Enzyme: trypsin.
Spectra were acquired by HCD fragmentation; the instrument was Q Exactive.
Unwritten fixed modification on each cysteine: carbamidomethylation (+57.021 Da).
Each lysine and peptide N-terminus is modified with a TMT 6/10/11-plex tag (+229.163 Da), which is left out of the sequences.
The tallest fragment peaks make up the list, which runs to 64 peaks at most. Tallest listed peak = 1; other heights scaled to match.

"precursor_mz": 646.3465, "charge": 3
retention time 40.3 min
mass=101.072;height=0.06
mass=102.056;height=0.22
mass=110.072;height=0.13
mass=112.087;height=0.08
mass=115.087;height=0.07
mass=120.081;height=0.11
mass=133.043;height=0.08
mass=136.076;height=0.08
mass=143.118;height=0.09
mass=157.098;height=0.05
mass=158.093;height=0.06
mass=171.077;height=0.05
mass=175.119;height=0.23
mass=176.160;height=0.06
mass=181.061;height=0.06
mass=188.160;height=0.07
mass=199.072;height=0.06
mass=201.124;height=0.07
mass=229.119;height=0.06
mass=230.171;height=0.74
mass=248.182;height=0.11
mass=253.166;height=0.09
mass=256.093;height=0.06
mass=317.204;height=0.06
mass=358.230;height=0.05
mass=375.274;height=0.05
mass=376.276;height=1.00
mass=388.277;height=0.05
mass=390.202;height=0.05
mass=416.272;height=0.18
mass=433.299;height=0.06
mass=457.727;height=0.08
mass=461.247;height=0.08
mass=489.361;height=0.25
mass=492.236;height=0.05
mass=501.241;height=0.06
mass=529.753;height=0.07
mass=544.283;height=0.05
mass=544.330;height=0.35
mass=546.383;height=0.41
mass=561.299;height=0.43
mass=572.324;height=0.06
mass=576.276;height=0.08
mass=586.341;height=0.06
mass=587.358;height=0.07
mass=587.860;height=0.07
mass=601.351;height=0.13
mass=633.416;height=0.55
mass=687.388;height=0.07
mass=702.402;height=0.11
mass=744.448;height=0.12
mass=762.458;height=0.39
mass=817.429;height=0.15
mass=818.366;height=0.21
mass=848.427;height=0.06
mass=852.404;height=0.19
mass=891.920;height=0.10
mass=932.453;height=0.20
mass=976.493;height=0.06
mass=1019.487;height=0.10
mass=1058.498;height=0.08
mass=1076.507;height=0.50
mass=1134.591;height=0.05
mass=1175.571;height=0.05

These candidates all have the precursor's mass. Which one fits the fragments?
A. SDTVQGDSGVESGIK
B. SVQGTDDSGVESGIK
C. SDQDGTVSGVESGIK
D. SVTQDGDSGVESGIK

The answer is B. Matching the b and y ions to the spectrum gives 11 for A, 15 for B, 10 for C and 12 for D.

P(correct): 99%
Fragment matches: [(376.276, "y1"), (489.361, "y2"), (546.383, "y3"), (633.416, "y4"), (762.458, "y5"), (317.204, "b1"), (416.272, "b2"), (544.330, "b3"), (601.351, "b4"), (702.402, "b5"), (817.429, "b6"), (932.453, "b7"), (1019.487, "b8"), (1076.507, "b9"), (1175.571, "b10"), (744.448, "y5-H2O"), (1058.498, "b9-H2O"), (388.277, "a2"), (157.098, "GV internal"), (201.124, "VE-CO internal"), (229.119, "VE internal"), (101.072, "imm Q"), (102.056, "imm E"), (230.171, "tag ion")]